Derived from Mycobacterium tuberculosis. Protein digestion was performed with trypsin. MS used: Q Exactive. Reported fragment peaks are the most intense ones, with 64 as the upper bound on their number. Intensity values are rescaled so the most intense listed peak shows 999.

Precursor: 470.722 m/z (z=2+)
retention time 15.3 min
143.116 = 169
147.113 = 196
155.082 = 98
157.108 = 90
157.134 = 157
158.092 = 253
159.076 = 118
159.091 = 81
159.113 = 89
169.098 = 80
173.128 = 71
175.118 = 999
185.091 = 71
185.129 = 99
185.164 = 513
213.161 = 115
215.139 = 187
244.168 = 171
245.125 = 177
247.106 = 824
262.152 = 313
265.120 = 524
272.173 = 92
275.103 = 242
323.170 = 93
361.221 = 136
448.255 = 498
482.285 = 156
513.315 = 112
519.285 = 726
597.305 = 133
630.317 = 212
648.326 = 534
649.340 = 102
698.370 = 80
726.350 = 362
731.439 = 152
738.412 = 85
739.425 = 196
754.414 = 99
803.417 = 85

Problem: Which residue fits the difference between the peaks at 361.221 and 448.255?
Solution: Observed 87.034, residue mass 87.032, matched to serine (S).

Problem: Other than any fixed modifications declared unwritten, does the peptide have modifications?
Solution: No, there is none to report.

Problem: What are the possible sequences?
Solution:
1) EYEASVSR	0.99

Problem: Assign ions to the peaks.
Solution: {"y1-H2O": 157.108, "y1-NH3": 158.092, "AS internal": 159.076, "y1": 175.118, "y2-NH3": 245.125, "y2": 262.152, "a2": 265.120, "b2-H2O": 275.103, "y3": 361.221, "y4": 448.255, "y5": 519.285, "y6-H2O": 630.317, "y6": 648.326}

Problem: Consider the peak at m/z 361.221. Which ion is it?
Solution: m/z: 361.221 | Ion: y3 | Description: the last 3 residues (VSR), charge 1+

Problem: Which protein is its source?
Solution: Uncharacterized protein Rv2927c (Rv2927c, P9WL15), residues 135 to 142.

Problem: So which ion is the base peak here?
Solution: For m/z 175.118, the assignment is y1: the last residue (R), charge 1+.

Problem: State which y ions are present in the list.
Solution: y1, y2, y3, y4, y5 and y6.